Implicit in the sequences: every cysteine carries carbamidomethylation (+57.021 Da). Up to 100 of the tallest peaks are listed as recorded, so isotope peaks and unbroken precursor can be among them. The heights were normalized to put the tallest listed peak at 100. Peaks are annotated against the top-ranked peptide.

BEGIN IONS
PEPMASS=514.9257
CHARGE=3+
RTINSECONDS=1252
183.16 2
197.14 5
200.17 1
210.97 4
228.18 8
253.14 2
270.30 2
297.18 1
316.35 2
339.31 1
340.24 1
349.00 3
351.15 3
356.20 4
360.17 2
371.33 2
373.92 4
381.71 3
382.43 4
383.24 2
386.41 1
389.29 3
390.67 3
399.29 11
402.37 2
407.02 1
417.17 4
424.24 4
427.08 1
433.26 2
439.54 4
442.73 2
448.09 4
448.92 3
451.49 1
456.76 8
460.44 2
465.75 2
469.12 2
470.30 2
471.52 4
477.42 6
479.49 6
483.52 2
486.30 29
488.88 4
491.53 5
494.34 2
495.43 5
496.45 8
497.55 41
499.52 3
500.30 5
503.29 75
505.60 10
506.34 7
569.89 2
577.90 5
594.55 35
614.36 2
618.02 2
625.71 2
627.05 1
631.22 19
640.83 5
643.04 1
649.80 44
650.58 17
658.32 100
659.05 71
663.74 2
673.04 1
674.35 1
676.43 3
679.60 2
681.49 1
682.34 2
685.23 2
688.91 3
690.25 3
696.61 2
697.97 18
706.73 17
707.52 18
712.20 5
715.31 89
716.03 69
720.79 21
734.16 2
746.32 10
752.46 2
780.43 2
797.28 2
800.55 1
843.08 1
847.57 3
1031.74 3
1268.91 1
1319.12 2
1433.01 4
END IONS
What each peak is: 389.29 y4, 631.22 y6 +NQ, 746.32 y7 +D, 373.92 y7^2, 424.24 y8^2 +T, 594.55 y11^2 +RPS, 658.32 y12^2 +Q, 715.31 y13^2 +N, 228.18 b2 +IN, 356.20 b3 +Q, 399.29 b7^2, 456.76 b8^2 +D, 577.90 b10^2 +NQ, 500.30 y5-NH3, 494.34 b4-H2O, 505.60 b9-NH3^2, 706.73 y13-H2O^2 or y13-NH3^2
Suggested sequence: INQRPSTDNQNGAK
Estimated probability: 0.99
Formula: C61H103N23O24 | Monoisotopic mass: 1541.7546 Da | Intensity explained: 36% | Protein: Uncharacterized protein (NPIL_96511, A0A8X6PXK8) | Species: Nephila pilipes | Order not shown by the fragments: R4-S6, N9-Q10, N11-K14

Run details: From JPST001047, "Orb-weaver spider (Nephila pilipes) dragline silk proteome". The biological material was derived from Nephila pilipes. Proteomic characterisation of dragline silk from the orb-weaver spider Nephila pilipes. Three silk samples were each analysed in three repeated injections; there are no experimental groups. Enzymatic digestion was performed using trypsin. Instrument = LTQ Orbitrap. Fragment masses are of low resolution, good to about 0.5 m/z.